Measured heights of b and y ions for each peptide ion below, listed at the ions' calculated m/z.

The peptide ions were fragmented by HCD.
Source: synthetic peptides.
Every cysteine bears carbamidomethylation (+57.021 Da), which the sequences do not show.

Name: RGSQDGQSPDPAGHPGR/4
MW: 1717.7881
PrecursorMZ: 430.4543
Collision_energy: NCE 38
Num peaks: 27
165.100 3 y3(2+)
175.119 21 y1
214.130 18 b2
215.114 6 b4(2+)
232.140 7 y2
233.630 6 y4(2+)
262.140 8 y5(2+)
272.627 10 b5(2+)
297.659 14 y6(2+)
301.162 25 b3
301.819 3 y9(3+)
329.193 99 y3
346.185 79 y7(2+)
403.699 11 y8(2+)
408.683 2 b8(2+)
429.220 44 b4
452.225 5 y9(2+)
466.252 13 y4
523.274 62 y5
544.247 47 b5
594.311 51 y6
601.269 38 b6
691.363 100 y7
729.327 15 b7
806.390 12 y8
816.359 4 b8
903.443 2 y9

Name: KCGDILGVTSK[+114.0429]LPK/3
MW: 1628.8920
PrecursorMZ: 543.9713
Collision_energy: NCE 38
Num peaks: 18
147.113 18 y1
244.166 61 y2
289.133 5 b2
343.713 3 y5(2+)
344.178 4 b6(2+)
346.154 5 b3
357.250 23 y3
394.237 5 y6(2+)
461.181 31 b4
574.265 100 b5
599.388 15 y4
686.420 42 y5
687.349 8 b6
744.371 71 b7
787.467 74 y6
843.439 13 b8
886.536 7 y7
943.557 27 y8

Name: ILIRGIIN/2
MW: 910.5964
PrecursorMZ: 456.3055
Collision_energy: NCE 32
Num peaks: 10
133.061 89 y1
227.175 27 b2
246.145 14 y2
496.361 7 b4
553.382 24 b5
572.352 13 y5
666.466 90 b6
685.436 100 y6
779.550 51 b7
798.520 47 y7

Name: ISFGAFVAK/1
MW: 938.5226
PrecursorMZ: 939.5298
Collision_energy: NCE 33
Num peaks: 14
147.113 38 y1
201.123 14 b2
218.150 91 y2
317.218 100 y3
348.192 12 b3
405.213 20 b4
464.287 95 y4
476.250 55 b5
535.324 27 y5
592.345 43 y6
623.319 47 b6
722.387 14 b7
739.414 50 y7
826.446 38 y8

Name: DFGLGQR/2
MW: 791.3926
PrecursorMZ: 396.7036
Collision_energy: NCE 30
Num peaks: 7
175.119 8 y1
263.103 12 b2
303.178 2 y2
320.124 10 b3
360.199 29 y3
473.283 13 y4
530.305 100 y5

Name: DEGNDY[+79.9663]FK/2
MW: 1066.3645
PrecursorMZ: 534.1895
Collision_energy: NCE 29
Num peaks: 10
147.113 7 y1
245.077 32 b2
294.181 12 y2
302.098 4 b3
412.155 1 y6(2+)
416.141 1 b4
537.211 13 y3
652.238 20 y4
766.281 14 y5
823.302 100 y6

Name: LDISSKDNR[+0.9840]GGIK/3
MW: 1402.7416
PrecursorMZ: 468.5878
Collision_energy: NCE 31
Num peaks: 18
147.113 35 y1
229.118 95 b2
260.197 6 y2
317.218 9 y3
342.202 2 b3
374.240 71 y4
444.749 14 y8(2+)
488.265 31 y9(2+)
531.781 100 y10(2+)
588.323 60 y11(2+)
645.368 14 y6
645.836 65 y12(2+)
759.388 11 b7
760.395 31 y7
873.431 6 b8
888.490 8 y8
975.522 12 y9
1062.554 14 y10

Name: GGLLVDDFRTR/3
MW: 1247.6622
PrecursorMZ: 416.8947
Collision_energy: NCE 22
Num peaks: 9
115.050 1 b2
228.134 14 b3
290.172 12 y4(2+)
341.218 2 b4
347.685 5 y5(2+)
405.199 12 y6(2+)
454.733 79 y7(2+)
511.275 100 y8(2+)
567.817 9 y9(2+)

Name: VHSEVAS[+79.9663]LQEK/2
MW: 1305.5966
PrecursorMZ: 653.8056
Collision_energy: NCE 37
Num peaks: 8
147.113 24 y1
237.135 100 b2
276.155 10 y2
324.167 9 b3
404.214 10 y3
453.209 8 b4
517.298 7 y4
552.278 8 b5

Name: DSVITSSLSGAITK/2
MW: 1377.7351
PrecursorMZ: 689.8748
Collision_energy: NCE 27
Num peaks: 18
147.113 2 y1
203.066 7 b2
248.160 7 y2
302.135 42 b3
361.245 4 y3
415.219 14 b4
432.282 2 y4
489.303 10 y5
516.266 8 b5
539.311 3 y11(2+)
576.335 17 y6
603.298 1 b6
689.419 21 y7
776.451 19 y8
863.483 42 y9
964.531 100 y10
1077.615 41 y11
1176.683 1 y12

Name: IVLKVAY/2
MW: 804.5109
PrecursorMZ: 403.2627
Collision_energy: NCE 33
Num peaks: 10
182.081 72 y1
213.160 71 b2
253.118 26 y2
326.244 6 b3
352.187 20 y3
480.282 72 y4
553.407 7 b5
593.366 100 y5
624.444 8 b6
692.434 29 y6

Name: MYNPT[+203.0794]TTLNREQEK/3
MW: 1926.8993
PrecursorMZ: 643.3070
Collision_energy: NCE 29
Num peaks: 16
147.113 14 y1
276.155 13 y2
295.111 100 b2
404.214 7 y3
409.154 61 b3
506.207 2 b4
533.257 2 y4
559.794 11 y9(2+)
689.358 7 y5
760.384 40 y11(2+)
803.401 32 y6
817.405 35 y12(2+)
898.937 9 y13(2+)
916.485 16 y7
1017.532 25 y8
1118.580 20 y9